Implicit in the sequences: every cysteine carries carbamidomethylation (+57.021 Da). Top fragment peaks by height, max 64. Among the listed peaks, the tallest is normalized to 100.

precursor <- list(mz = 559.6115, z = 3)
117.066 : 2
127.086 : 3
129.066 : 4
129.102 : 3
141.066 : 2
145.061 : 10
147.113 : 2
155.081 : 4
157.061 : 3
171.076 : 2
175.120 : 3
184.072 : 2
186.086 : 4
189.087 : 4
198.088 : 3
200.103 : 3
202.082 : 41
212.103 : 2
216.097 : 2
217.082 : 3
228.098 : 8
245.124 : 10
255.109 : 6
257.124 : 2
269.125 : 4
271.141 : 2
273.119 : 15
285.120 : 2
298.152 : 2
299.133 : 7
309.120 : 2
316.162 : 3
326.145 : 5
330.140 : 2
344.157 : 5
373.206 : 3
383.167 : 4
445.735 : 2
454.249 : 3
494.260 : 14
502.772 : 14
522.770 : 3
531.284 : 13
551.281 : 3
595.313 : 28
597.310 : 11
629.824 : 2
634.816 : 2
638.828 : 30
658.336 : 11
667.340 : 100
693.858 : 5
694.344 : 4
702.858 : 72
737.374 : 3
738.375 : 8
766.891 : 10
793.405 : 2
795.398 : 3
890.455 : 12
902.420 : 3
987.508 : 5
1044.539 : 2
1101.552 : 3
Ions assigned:
175.120 → y1
597.310 → y6
454.249 → y9++
502.772 → y10++
531.284 → y11++
595.313 → y13++
638.828 → y14++
667.340 → y15++
702.858 → y16++
738.375 → y17++
766.891 → y18++
795.398 → y19++
145.061 → b2
202.082 → b3
273.119 → b4
344.157 → b5
793.405 → y8-NH3
890.455 → y9-NH3
445.735 → y9-NH3++
987.508 → y10-NH3
494.260 → y10-NH3++
1044.539 → y11-NH3
522.770 → y11-NH3++
1101.552 → y12-NH3
551.281 → y12-NH3++
629.824 → y14-H2O++
658.336 → y15-H2O++
693.858 → y16-H2O++
694.344 → y16-NH3++
184.072 → b3-H2O
255.109 → b4-H2O
326.145 → b5-H2O
383.167 → b6-H2O
117.066 → a2
245.124 → a4
316.162 → a5
127.086 → GP-CO internal
129.066 → GA internal
155.081 → GP internal
186.086 → GGA internal
198.088 → AGS-H2O internal
200.103 → GAA internal
212.103 → PN internal
216.097 → AGS internal
257.124 → GGAA internal
269.125 → PNG internal
Assignment: SGGAAGSAGGPPGRPNGGPR (prob. 99%)
Calculated monoisotopic mass: 1675.8139 Da; Matched intensity: 90%; Cleavages seen: 12 of 19; Observed mass: 1675.813 Da; Order not fixed by the main ion series: A8-G9, P12-R14, P15-P19

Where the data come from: Experimental condition: run type: standard. Spectra were acquired by HCD fragmentation. The peptides are synthetic standards.